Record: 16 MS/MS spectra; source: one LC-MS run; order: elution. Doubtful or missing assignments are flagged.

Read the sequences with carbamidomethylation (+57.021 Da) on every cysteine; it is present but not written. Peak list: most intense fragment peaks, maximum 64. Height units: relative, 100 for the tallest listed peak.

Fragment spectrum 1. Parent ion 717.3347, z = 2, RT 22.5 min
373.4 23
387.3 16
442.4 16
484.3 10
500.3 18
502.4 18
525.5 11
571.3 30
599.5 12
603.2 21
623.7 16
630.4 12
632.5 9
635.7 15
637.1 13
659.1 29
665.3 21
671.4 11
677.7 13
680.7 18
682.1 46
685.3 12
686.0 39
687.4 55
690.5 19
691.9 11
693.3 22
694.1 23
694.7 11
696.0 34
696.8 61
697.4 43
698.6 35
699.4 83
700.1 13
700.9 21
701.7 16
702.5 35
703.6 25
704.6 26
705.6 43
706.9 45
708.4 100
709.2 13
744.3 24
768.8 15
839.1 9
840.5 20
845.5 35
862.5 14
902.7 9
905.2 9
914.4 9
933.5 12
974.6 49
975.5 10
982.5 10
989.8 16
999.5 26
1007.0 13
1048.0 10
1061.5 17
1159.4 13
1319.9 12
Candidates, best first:
1. TDGSVETLEQ[+0.9840]PEK (fair, 65%)
2. other (speculative, 35%)
Observed mass: 1432.655 Da
Peak annotations: {"373.4": "y3", "442.4": "b5-18", "484.3": "y4-18", "502.4": "y4", "571.3": "b6-18", "690.5": "b7", "708.4": "precursor-18^2", "744.3": "y6", "845.5": "y7", "914.4": "b9-18", "974.6": "y8", "975.5": "y8 13C", "1061.5": "b10"}

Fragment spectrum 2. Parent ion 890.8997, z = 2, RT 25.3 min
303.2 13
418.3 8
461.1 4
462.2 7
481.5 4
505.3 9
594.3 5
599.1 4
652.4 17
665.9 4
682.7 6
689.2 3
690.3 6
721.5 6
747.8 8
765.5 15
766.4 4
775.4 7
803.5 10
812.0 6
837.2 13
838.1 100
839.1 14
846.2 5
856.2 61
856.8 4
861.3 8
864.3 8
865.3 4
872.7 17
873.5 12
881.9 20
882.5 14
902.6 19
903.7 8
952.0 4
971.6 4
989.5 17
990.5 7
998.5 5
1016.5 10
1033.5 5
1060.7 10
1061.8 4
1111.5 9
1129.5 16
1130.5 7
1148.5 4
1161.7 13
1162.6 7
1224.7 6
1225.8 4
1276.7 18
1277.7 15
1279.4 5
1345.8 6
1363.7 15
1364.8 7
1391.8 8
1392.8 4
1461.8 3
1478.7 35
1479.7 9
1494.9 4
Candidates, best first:
1. GTQMSDTASHLFSN[+0.9840]GAR (firm, 98%)
PTMs: deamidation on N14
Formula: C72H113N23O28S
Precursor mass error: +0.1 ppm
Protein's organism: Eubacterium limosum
Observed mass: 1779.785 Da
Order not shown by the fragments: G1-T2, M4-D6, F12-N14, G15-R17
Peak annotations: {"303.2": "y3", "505.3": "b5 or y5", "652.4": "y6", "721.5": "b7", "765.5": "y7", "766.4": "y7 13C", "775.4": "b8-17", "812.0": "y15^2", "861.3": "b9-18", "881.9": "precursor-18^2", "902.6": "y8", "903.7": "y8 13C", "971.6": "y9-18", "989.5": "y9", "990.5": "y9 13C", "998.5": "b10-18", "1016.5": "b10", "1060.7": "y10", "1061.8": "y10 13C", "1111.5": "b11-18", "1129.5": "b11", "1130.5": "b11 13C", "1161.7": "y11", "1162.6": "y11 13C", "1276.7": "y12 or b12", "1363.7": "y13 or b13", "1461.8": "b14-17", "1478.7": "b14", "1479.7": "b14 13C", "1494.9": "y14"}

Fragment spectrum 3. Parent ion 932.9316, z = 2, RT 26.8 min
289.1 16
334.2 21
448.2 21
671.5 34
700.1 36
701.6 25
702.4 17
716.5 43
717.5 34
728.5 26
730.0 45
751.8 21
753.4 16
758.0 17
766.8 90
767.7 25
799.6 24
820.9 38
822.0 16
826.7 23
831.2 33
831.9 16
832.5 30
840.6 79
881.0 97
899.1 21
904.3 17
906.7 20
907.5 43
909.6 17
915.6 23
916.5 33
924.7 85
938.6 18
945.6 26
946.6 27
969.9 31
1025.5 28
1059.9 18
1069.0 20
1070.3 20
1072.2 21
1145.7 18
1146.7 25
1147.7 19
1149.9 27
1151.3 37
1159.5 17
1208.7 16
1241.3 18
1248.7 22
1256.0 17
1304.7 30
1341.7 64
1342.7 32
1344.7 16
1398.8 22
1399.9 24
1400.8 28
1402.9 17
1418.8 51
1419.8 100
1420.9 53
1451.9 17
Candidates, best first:
1. DAFINGTSLN[+0.9840]DPQSQEK (fair, 70%)
2. DAFIN[+0.9840]GTSLNDPQSQEK (speculative, 15%)
The site of the modification is ambiguous.
Observed mass: 1863.849 Da
Peak annotations under the best match: {"334.2": "b3", "716.5": "y6", "766.8": "y14^2", "946.6": "y8", "1146.7": "y10", "1147.7": "y10 13C", "1304.7": "y12", "1400.8": "y13-18", "1418.8": "y13"}

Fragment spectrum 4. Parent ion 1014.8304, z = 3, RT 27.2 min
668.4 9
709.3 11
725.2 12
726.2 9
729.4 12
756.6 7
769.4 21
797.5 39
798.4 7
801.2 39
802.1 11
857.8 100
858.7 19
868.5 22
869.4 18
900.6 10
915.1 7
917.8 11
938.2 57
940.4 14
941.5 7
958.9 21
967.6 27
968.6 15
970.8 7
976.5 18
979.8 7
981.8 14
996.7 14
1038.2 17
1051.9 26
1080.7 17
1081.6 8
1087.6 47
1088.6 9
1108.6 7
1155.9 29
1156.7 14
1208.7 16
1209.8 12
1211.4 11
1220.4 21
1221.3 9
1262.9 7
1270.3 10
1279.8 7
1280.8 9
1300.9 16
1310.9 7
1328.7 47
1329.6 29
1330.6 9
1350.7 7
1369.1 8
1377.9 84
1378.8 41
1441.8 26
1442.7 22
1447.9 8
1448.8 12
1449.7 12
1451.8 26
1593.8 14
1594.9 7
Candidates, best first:
1. DDICVEHASVSDIPSHAQIVVTHQDLR via the M+1 peak (good, 85%)
2. DDICVEHASVSDIPSHAQ[+0.9840]IVVTHQDLR (speculative, 10%)
The extra dalton could be deamidation or an isotope peak.
PTMs: only the fixed ones
Formula: C128H205N39O45S
Protein's organism: Eubacterium limosum
Observed mass: 3041.469 Da (M+1 peak)
Order not shown by the fragments: I3-V5, H7-A8, S9-V10, P14-H16, H23-D25, L26-R27
Peak annotations under the best match: {"668.4": "y5", "769.4": "y6", "801.2": "y14^2", "857.8": "y15^2", "868.5": "y7", "915.1": "y16^2", "938.2": "y25^3", "940.4": "b8", "941.5": "b8 13C", "958.9": "y17^2", "967.6": "y8", "968.6": "y8 13C", "976.5": "y26^3", "981.8": "b18^2", "1038.2": "b19^2", "1051.9": "y19^2", "1080.7": "y9", "1081.6": "y9 13C", "1087.6": "b20^2 or y20^2", "1108.6": "b10-18", "1155.9": "y21^2", "1208.7": "y10", "1209.8": "y10 13C", "1220.4": "y22^2", "1262.9": "y11-17", "1279.8": "y11", "1328.7": "b12", "1329.6": "b12 13C", "1377.9": "b25^2", "1441.8": "b13", "1442.7": "b13 13C"}

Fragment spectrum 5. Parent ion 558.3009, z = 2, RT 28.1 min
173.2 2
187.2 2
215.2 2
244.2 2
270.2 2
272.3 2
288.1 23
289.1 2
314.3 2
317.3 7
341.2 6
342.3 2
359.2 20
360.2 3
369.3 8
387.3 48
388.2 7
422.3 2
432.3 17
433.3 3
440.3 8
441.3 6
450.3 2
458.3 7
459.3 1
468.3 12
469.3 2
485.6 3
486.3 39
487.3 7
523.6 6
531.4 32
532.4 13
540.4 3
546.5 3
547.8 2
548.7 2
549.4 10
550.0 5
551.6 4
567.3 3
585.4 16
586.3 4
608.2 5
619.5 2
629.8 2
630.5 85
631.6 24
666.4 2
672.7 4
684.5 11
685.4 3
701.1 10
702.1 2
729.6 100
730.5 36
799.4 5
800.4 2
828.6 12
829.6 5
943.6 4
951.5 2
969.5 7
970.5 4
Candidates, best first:
1. N[+0.9840]GDVVVVDGLK (firm, 98%)
PTMs: deamidation on N1
Formula: C48H82N12O18
Precursor mass error: +0.2 ppm
Protein's organism: Eubacterium limosum
Observed mass: 1114.587 Da
Order not shown by the fragments: N1-G2, G9-L10
Peak annotations: {"173.2": "b2", "270.2": "b3-18", "288.1": "b3", "317.3": "y3", "359.2": "a4", "369.3": "b4-18", "387.3": "b4", "388.2": "b4 13C", "432.3": "y4", "433.3": "y4 13C", "458.3": "a5", "468.3": "b5-18", "486.3": "b5", "487.3": "b5 13C", "531.4": "y5", "532.4": "y5 13C", "549.4": "precursor-18^2", "567.3": "b6-18", "585.4": "b6", "586.3": "b6 13C", "630.5": "y6", "631.6": "y6 13C", "666.4": "b7-18", "684.5": "b7", "685.4": "b7 13C", "729.6": "y7", "730.5": "y7 13C", "799.4": "b8", "800.4": "b8 13C", "828.6": "y8", "829.6": "y8 13C", "943.6": "y9", "951.5": "b10-18", "969.5": "b10", "970.5": "b10 13C"}

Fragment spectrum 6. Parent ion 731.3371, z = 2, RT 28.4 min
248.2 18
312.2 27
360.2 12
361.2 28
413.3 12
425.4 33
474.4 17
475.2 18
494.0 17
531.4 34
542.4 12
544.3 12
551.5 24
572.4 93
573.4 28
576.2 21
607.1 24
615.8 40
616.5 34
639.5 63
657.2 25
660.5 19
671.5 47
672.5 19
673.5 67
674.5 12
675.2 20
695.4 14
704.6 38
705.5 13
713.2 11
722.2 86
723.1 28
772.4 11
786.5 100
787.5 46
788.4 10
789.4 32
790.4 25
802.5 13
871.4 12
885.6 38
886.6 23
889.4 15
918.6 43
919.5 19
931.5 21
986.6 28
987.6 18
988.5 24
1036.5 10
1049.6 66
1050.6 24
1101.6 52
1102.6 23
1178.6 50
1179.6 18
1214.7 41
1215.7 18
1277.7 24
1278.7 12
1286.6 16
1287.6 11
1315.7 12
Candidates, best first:
1. DDEDTVDVFIHR via the M+1 peak (firm, 99%)
PTMs: none
Formula: C62H93N17O24
Observed mass: 1460.660 Da (M+1 peak)
Order not shown by the fragments: none
Peak annotations: {"312.2": "y2", "360.2": "b3", "425.4": "y3", "475.2": "b4", "494.0": "y8^2", "551.5": "y9^2", "572.4": "y4", "573.4": "y4 13C", "576.2": "b5", "615.8": "y10^2", "657.2": "b6-18", "671.5": "y5", "672.5": "y5 13C", "673.5": "y11^2", "675.2": "b6", "722.2": "precursor-18^2", "772.4": "b7-18", "786.5": "y6", "787.5": "y6 13C", "871.4": "b8-18", "885.6": "y7", "886.6": "y7 13C", "889.4": "b8", "986.6": "y8", "987.6": "y8 13C", "1036.5": "b9", "1101.6": "y9", "1102.6": "y9 13C", "1286.6": "b11", "1287.6": "b11 13C"}

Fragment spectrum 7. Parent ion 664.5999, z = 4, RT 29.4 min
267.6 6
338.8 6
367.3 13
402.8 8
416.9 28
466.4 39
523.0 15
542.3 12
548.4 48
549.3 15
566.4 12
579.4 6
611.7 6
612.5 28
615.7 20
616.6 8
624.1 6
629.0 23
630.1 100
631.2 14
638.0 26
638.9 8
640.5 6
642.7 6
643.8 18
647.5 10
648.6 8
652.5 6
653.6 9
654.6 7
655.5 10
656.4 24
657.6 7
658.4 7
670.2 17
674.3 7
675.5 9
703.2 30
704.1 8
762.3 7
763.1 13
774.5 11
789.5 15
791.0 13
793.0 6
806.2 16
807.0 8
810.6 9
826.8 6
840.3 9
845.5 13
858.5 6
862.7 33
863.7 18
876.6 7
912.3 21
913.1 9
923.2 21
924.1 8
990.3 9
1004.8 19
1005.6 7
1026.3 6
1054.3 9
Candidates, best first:
1. HASTHAAGVVISDKPLMEYVPLYR via the M+1 peak (firm, 99%)
PTMs: none
Formula: C120H188N32O34S
Observed mass: 2654.370 Da (M+1 peak)
Order not shown by the fragments: H1-H5, K14-L16, P21-R24
Peak annotations: {"267.6": "b5^2", "338.8": "b7^2", "367.3": "b8^2", "416.9": "b9^2", "466.4": "b10^2", "548.4": "y4", "549.3": "y4 13C", "566.4": "b12^2", "624.1": "b13^2", "647.5": "y5", "670.2": "b19^3", "703.2": "b20^3", "762.3": "y12^2", "793.0": "b16^2", "806.2": "y13^2", "810.6": "y6", "858.5": "b17^2", "862.7": "y14^2", "912.3": "y15^2", "923.2": "b18^2", "990.3": "y17^2", "1004.8": "b19^2", "1054.3": "b20^2"}

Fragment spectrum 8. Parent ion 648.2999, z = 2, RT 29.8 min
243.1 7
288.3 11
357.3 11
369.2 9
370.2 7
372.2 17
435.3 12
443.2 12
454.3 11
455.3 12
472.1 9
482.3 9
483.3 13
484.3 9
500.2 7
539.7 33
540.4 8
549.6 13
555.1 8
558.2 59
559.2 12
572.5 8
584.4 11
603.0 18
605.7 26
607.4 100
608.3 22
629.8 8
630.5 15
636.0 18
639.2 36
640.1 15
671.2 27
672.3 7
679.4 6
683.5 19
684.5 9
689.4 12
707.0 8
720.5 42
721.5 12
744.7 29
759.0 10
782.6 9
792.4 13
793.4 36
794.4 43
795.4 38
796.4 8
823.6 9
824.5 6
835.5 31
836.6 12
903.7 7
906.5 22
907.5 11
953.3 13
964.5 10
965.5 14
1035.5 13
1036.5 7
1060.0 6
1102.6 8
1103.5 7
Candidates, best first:
1. EMEADLN[+0.9840]GFLR (firm, 98%)
PTMs: deamidation on N7
Formula: C55H86N14O20S
Precursor mass error: -0.9 ppm
Protein's organism: Eubacterium limosum
Observed mass: 1294.585 Da
Order not shown by the fragments: E1-M2, N7-G8, L10-R11
Peak annotations: {"243.1": "b2-18", "288.3": "y2", "372.2": "b3-18", "435.3": "y3", "443.2": "b4-18", "558.2": "b5-18", "559.2": "b5-18 13C", "607.4": "y5", "608.3": "y5 13C", "639.2": "precursor-18^2", "671.2": "b6-18", "672.3": "b6-18 13C", "689.4": "b6", "720.5": "y6", "721.5": "y6 13C", "835.5": "y7", "836.6": "y7 13C", "906.5": "y8", "907.5": "y8 13C", "1035.5": "y9", "1036.5": "y9 13C"}

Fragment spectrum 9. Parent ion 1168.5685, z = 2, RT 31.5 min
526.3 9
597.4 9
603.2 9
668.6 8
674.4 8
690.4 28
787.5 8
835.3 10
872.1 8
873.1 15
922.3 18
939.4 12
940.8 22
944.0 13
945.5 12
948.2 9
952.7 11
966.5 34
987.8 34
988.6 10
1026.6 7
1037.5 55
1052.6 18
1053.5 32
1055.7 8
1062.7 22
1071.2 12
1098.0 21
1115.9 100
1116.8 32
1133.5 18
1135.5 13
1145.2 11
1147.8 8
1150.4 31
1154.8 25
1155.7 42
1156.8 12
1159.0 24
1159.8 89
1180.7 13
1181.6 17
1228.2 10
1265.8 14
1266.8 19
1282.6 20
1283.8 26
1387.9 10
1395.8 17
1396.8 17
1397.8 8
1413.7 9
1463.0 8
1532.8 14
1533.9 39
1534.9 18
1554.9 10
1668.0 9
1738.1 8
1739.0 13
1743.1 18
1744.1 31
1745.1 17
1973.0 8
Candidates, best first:
1. CAEACPIHLQPLYLAAYSEK via the M+2 peak (good, 85%)
2. other (speculative, 15%)
PTMs: only the fixed ones
Formula: C104H160N26O31S2
Observed mass: 2335.122 Da (M+2 peak)
Order not shown by the fragments: C1-E3, A4-C5, P6-I7, P11-L14, Y17-K20
Peak annotations: {"526.3": "y4", "597.4": "y5", "668.6": "y6", "872.1": "y15^2", "939.4": "b8", "987.8": "y17^2", "1052.6": "b9", "1154.8": "y10", "1159.0": "precursor-18^2", "1180.7": "b10", "1265.8": "y11-17", "1282.6": "y11", "1395.8": "y12", "1396.8": "y12 13C", "1532.8": "y13", "1738.1": "b15", "1743.1": "y15"}

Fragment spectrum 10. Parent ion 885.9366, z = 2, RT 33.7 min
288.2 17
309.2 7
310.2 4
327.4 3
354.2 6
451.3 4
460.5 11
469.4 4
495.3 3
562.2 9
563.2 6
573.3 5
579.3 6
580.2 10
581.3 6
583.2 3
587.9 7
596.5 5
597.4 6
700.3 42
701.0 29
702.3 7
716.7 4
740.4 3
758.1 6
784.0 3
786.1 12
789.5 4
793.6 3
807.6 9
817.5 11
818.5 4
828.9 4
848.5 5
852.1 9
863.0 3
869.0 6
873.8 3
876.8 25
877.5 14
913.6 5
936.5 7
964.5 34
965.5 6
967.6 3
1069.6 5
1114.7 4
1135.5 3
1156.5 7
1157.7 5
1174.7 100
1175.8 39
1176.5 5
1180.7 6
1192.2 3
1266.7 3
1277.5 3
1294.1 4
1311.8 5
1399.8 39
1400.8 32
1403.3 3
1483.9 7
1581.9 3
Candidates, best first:
1. QAGN[+0.9840]PQPIFDEIGDLR (tentative, 50%)
2. Q[+0.9840]AGNPQPIFDEIGDLR (tentative, 40%)
The site of the modification is ambiguous.
Observed mass: 1769.859 Da
Peak annotations under the best match: {"288.2": "y2", "354.2": "b4-18", "451.3": "b5-18", "460.5": "y4", "469.4": "b5", "573.3": "y5", "579.3": "b6-18", "580.2": "b6-17", "587.9": "y10^2", "597.4": "b6", "700.3": "y12^2", "702.3": "y6", "758.1": "y13^2", "789.5": "b8-18", "807.6": "b8", "817.5": "y7", "818.5": "y7 13C", "876.8": "precursor-18^2", "936.5": "b9-18", "964.5": "y8", "965.5": "y8 13C", "1069.6": "b10", "1174.7": "y10", "1175.8": "y10 13C", "1180.7": "b11-18", "1311.8": "b12", "1399.8": "y12", "1400.8": "y12 13C", "1483.9": "b14"}

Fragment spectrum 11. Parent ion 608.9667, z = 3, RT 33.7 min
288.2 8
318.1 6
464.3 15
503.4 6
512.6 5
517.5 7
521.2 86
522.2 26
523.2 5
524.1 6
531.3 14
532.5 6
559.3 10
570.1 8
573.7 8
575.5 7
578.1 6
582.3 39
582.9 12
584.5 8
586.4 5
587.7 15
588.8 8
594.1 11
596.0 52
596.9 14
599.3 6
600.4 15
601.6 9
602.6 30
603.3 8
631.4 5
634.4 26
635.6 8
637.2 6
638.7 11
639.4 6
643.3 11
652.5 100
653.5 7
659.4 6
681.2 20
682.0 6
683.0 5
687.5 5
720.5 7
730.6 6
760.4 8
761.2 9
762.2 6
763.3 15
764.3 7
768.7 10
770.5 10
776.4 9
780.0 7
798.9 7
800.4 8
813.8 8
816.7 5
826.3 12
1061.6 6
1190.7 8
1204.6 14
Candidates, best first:
1. TKEDLVDFLELGCER via the M+1 peak (firm, 99%)
PTMs: only the fixed ones
Formula: C78H126N20O28S
Observed mass: 1823.878 Da (M+1 peak)
Order not shown by the fragments: T1-D7, F8-L9, E14-R15
Peak annotations: {"464.3": "y3", "512.6": "y8^2", "521.2": "y4", "522.2": "y4 13C", "531.3": "b9^2", "559.3": "a5", "596.0": "b10^2", "602.6": "precursor-18^3", "634.4": "y5", "652.5": "b11^2", "681.2": "b12^2", "761.2": "b13^2", "763.3": "y6", "764.3": "y6 13C", "1061.6": "b9", "1190.7": "b10"}

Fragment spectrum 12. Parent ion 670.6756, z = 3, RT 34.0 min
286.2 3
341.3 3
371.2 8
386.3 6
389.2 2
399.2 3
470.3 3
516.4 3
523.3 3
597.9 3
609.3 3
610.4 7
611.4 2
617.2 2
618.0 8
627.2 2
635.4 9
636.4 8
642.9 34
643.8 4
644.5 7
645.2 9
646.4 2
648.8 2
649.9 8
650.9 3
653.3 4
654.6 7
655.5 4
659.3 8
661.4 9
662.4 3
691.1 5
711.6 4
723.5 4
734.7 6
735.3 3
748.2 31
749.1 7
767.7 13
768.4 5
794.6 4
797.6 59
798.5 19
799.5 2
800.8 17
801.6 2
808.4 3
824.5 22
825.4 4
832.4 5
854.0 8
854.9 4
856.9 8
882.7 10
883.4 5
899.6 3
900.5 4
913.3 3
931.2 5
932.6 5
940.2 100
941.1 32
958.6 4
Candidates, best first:
1. MN[+0.9840]GLVNWAAISELSHPAAK (good, 95%)
PTMs: deamidation on N2
Formula: C89H140N24O27S
Precursor mass error: +0.5 ppm
Observed mass: 2009.005 Da
Order not shown by the fragments: N6-W7, I10-E12, P16-K19
Peak annotations: {"386.3": "y4", "516.4": "b5", "523.3": "y5", "597.9": "y12^2", "610.4": "y6", "611.4": "y6 13C", "635.4": "b12-18^2", "723.5": "y7", "748.2": "y14^2", "797.6": "y15^2", "854.0": "y16^2", "882.7": "y17^2", "940.2": "y18^2", "958.6": "b9"}

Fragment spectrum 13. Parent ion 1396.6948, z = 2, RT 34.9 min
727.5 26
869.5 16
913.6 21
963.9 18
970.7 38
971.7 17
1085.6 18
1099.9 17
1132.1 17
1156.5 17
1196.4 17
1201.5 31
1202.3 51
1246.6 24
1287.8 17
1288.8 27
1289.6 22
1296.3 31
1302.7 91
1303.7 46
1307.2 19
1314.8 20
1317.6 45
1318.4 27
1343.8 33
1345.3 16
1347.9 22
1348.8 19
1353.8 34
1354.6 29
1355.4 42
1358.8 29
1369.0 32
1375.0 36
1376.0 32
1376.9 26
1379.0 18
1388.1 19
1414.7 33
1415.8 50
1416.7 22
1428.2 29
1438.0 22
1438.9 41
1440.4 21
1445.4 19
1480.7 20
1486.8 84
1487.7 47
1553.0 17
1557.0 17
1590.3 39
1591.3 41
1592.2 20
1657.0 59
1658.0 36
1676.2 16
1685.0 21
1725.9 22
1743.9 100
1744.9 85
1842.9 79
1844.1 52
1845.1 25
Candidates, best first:
1. SLAEQGYTVVSGLALGCDTAAHLGCLK via the M+1 peak (firm, 99%)
PTMs: only the fixed ones
Formula: C119H195N33O40S2
Observed mass: 2791.375 Da (M+1 peak)
Order not shown by the fragments: S1-L2, A3-E4, G6-V9, G12-L13, G16-C17, H22-K27
Peak annotations: {"727.5": "y6", "869.5": "y8", "970.7": "y9", "1085.6": "y10", "1132.1": "y22^2", "1196.4": "y23^2", "1287.8": "b13-18", "1288.8": "b13-17", "1296.3": "y25^2", "1302.7": "y12", "1303.7": "y12 13C", "1358.8": "b14-18", "1415.8": "y13", "1416.7": "y13 13C", "1486.8": "y14", "1487.7": "y14 13C", "1657.0": "y16", "1658.0": "y16 13C", "1725.9": "y17-18", "1743.9": "y17", "1744.9": "y17 13C", "1842.9": "y18", "1844.1": "y18 13C"}

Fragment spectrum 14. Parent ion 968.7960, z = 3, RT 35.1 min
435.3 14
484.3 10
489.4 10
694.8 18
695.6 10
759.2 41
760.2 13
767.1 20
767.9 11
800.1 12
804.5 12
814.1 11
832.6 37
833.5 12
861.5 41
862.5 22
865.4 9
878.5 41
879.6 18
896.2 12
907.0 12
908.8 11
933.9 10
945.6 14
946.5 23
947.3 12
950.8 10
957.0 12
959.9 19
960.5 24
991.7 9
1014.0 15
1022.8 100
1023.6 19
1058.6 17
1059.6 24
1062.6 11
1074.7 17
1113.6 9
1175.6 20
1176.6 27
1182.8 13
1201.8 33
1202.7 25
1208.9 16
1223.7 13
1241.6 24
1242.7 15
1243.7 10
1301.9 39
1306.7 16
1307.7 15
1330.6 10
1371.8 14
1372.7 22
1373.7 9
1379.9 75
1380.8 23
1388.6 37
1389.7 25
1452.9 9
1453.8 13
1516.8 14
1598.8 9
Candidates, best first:
1. LAALGQN[+0.9840]DTDLQM[+15.9949]PIMTNVGDEAWGVK (fair, 65%)
2. LAALGQ[+0.9840]NDTDLQM[+15.9949]PIMTNVGDEAWGVK (speculative, 20%)
3. other (speculative, 15%)
The site of the modification is ambiguous.
Protein's organism: Eubacterium limosum
Observed mass: 2903.366 Da
Peak annotations under the best match: {"489.4": "y4", "759.2": "y14^2", "800.1": "b15^2", "804.5": "y7", "832.6": "y15^2", "861.5": "y8", "862.5": "y8 13C", "865.4": "b16^2", "907.0": "b17-18^2", "960.5": "y9", "1022.8": "b19^2", "1113.6": "b11", "1175.6": "y11", "1208.9": "b23^2", "1223.7": "b12-18", "1241.6": "b12", "1242.7": "b12 13C", "1301.9": "b24^2", "1306.7": "y12", "1307.7": "y12 13C", "1379.9": "b26^2", "1388.6": "b13", "1389.7": "b13 13C", "1516.8": "y14", "1598.8": "b15"}

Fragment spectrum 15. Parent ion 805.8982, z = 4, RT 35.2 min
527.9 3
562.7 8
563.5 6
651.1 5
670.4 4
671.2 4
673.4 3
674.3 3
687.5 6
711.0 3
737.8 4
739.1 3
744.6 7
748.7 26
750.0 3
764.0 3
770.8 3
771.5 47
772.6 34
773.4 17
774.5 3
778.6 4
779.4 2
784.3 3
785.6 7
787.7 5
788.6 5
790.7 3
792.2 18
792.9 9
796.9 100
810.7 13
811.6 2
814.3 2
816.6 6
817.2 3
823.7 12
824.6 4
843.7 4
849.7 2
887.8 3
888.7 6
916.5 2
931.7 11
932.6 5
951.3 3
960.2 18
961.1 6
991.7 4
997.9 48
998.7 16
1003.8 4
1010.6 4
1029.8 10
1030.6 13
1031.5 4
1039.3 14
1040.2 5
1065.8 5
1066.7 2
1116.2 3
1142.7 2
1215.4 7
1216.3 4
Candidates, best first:
1. LPPFFAVPTTAGTGSEATVCAVITDTSNHEK via the M+2 peak (good, 85%)
2. other (speculative, 15%)
PTMs: only the fixed ones
Formula: C141H220N36O48S
Observed mass: 3219.564 Da (M+2 peak)
Order not shown by the fragments: L1-A6, V7-A11, S15-E16, A17-K31
Peak annotations: {"673.4": "b6", "823.7": "y15^2", "931.7": "y17^2", "960.2": "y18^2", "1010.6": "y19^2", "1039.3": "y20^2", "1142.7": "b11"}

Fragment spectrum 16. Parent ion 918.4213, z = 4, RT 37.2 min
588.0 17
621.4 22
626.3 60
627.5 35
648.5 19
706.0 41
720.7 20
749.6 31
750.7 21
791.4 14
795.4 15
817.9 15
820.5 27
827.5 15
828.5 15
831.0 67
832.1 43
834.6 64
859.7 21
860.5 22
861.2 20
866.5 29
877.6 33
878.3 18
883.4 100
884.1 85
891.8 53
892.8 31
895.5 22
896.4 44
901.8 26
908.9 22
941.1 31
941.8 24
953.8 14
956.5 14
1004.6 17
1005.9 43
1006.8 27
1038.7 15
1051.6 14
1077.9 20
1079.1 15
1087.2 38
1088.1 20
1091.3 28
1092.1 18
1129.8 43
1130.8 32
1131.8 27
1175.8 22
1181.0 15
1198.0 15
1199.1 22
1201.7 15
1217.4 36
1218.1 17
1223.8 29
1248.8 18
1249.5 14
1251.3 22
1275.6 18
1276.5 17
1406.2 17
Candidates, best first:
1. MESVENAVSQVTDVYDLEYSDPEEGEQPPTALK via the M+1 peak (good, 85%)
2. other (speculative, 15%)
PTMs: none
Formula: C157H241N37O62S
Observed mass: 3669.656 Da (M+1 peak)
Order not shown by the fragments: M1-V8, S9-V11, D13-V14, Y15-L17, P22-G25, E26-Q27, P28-K33
Peak annotations: {"626.3": "y6", "648.5": "y12^2", "706.0": "y13^2", "749.6": "y14^2", "831.0": "y15^2", "860.5": "b8", "866.5": "y8-17", "883.4": "y8", "895.5": "y16^2", "941.1": "b17^2", "1005.9": "b18^2", "1051.6": "y10-18", "1087.2": "b19^2", "1091.3": "y19^2", "1198.0": "y21^2", "1248.8": "y22^2", "1275.6": "b12", "1276.5": "b12 13C"}

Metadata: Origin (species): Eubacterium limosum. The peptides come from proteins digested with trypsin. Acquisition was done on Orbitrap Fusion. Fragment masses are of low resolution, good to about 0.5 m/z.